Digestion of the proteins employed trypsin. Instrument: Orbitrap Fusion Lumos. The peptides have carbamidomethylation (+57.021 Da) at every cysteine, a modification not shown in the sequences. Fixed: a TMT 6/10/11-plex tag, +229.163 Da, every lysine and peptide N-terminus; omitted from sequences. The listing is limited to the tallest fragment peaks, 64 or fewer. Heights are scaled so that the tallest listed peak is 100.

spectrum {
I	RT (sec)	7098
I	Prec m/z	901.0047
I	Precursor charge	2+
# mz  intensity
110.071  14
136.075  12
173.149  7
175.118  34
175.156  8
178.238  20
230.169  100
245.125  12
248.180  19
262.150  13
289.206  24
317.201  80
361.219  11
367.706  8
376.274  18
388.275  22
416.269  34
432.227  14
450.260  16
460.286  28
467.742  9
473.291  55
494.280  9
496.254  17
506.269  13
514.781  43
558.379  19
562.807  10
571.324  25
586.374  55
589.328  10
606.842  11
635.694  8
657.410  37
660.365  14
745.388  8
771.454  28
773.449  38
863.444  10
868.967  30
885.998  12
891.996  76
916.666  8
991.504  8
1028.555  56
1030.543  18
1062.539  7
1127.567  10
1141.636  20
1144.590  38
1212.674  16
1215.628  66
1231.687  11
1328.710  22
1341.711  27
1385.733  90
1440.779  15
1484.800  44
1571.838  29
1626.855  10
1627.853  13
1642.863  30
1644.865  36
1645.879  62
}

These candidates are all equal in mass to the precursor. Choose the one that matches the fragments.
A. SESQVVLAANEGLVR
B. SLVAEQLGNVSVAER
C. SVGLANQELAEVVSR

Choice C (SVGLANQELAEVVSR). Looking at matched b and y ions, we get 3 for A, 5 for B and 24 for C.

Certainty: near certain
Assigned peaks: 230.169 (tag ion), 1385.733 (y13+), 317.201 (b1+), 891.996 (prec-H2O++), 1215.628 (y11+), 1028.555 (b8+), 586.374 (b4+), 473.291 (b3+), 1484.800 (y14+), 1144.590 (y10+), 773.449 (y7+), 657.410 (b5+), 416.269 (b2+), 175.118 (y1+), 460.286 (y4+), 771.454 (b6+), 1341.711 (b11+), 571.324 (y5-H2O+), 289.206 (a1+), 388.275 (a2+), 1328.710 (y12+), 1141.636 (b9+), 558.379 (a4+), 1030.543 (y9+), 1212.674 (b10+), 1440.779 (b12+), 660.365 (y6+), 262.150 (y2+), 245.125 (y2-NH3+), 361.219 (y3+), 1127.567 (y10-NH3+), 589.328 (y5+)